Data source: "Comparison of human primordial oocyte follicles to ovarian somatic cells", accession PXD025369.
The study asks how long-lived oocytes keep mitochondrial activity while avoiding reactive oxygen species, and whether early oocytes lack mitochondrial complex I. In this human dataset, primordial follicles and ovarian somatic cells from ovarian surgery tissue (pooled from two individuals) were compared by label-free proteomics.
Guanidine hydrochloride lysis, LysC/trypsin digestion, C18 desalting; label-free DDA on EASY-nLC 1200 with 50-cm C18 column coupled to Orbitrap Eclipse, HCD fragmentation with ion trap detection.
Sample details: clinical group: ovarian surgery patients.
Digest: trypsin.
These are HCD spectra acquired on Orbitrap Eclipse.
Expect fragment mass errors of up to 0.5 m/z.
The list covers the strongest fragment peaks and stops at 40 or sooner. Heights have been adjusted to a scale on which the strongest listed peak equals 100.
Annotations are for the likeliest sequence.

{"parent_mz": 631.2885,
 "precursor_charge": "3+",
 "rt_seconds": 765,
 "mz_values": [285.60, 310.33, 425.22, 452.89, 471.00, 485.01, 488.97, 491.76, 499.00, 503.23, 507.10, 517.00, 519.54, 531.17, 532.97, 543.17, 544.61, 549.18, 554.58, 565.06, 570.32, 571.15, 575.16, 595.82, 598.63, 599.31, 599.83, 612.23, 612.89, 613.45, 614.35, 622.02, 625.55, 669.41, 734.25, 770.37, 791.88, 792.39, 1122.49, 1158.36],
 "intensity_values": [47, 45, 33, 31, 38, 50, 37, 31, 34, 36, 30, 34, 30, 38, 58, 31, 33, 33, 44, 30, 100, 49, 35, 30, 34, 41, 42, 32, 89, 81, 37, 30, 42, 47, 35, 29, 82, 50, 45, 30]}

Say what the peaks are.
310.33: y2 +YK
425.22: y3 +D
1122.49: y10
612.23: y11++ +T
570.32: b5
669.41: b6 +V
770.37: b7 +T
791.88: b15++
734.25: y6 or b14++
625.55: precursor-H2O+++
571.15: b5 iso1

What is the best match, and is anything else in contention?
NRNNAVTGSEDAHTDYK (99%)

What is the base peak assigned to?
The signal at m/z 570.32 corresponds to b5, namely the first 5 residues (NRNNA), charge 1+.